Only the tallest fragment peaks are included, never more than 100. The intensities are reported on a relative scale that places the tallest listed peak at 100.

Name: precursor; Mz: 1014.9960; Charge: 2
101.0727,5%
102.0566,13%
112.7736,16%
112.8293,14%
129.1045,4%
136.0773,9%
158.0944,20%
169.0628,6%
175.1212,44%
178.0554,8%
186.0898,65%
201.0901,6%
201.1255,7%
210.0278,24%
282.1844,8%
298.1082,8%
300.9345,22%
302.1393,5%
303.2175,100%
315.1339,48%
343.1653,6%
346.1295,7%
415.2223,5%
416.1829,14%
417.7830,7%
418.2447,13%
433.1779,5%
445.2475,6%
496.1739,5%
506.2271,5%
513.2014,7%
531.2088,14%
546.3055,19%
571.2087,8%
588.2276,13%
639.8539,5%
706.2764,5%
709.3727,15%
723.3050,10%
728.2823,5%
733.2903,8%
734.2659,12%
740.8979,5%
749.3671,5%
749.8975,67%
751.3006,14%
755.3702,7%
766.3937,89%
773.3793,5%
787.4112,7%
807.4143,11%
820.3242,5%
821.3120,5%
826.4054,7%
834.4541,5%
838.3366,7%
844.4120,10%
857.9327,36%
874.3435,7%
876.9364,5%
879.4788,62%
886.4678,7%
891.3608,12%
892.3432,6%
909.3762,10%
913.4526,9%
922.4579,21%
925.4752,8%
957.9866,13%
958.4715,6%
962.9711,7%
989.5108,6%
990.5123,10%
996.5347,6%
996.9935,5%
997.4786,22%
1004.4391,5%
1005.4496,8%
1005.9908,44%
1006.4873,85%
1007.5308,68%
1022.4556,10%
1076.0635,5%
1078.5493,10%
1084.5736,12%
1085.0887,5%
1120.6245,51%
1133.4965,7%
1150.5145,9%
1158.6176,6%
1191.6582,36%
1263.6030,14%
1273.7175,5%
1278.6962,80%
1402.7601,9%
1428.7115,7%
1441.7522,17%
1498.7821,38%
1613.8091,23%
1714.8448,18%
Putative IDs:
  NAETDGYSALQLGYQDKR	firm, 99%
Molecular formula: C86H133N25O32; Calculated mass: 2027.9548 Da; Matched intensity: 79%; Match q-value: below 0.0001; Precursor neutral mass: 2027.977 Da; Order taken from the database: N1-A2
Peak labels: 303.2175 (y(2)), 766.3937 (y(6)), 1006.4873 (parent-NH3++), 1278.6962 (y(11)), 1007.5308 (y(8)), 749.8975 (y(13)++), 186.0898 (b(2)), 879.4788 (y(7)), 1120.6245 (y(9)), 315.1339 (b(3)), 175.1212 (y(1)), 1005.9908 (parent-H2O++), 1498.7821 (y(13)), 857.9327 (y(15)++), 1191.6582 (y(10)), 1613.8091 (y(14)), 922.4579 (y(16)++), 158.0944 (a(2)), 546.3055 (y(4)), 1714.8448 (y(15)), 1441.7522 (y(12)), 709.3727 (y(5)), 416.1829 (b(4)), 751.3006 (b(7)), 1263.6030 (b(12)), 531.2088 (b(5)), 102.0566 (E immonium), 418.2447 (y(3)), 588.2276 (b(6)), 891.3608 (b(9)-H2O), 734.2659 (b(7)-NH3), 807.4143 (y(14)++), 990.5123 (y(8)-NH3), 909.3762 (b(9)), 723.3050 (a(7)), 1022.4556 (b(10)), 136.0773 (Y immonium), 913.4526 (y(16)-H2O++), 1150.5145 (b(11)), 733.2903 (b(7)-H2O), 571.2087 (b(6)-NH3), 298.1082 (b(3)-NH3), 346.1295 (internal-ETD), 513.2014 (b(5)-H2O), 1133.4965 (b(11)-NH3), 838.3366 (b(8)), 169.0628 (b(2)-NH3), 892.3432 (b(9)-NH3), 201.0901 (internal-AE), 302.1393 (internal-AET), 639.8539 (y(11)++), 101.0727 (Q immonium), 820.3242 (b(8)-H2O), 740.8979 (y(13)-H2O++), 1004.4391 (b(10)-H2O), 821.3120 (b(8)-NH3), 749.3671 (y(6)-NH3)

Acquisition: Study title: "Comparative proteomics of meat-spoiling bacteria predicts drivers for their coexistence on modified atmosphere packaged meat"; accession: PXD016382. Recorded for this sample: material: bacterial cells; medium: meat simulation medium; time: exponential growth phase. The proteins underwent trypsin digestion. Setup: Q Exactive HF-X, HCD.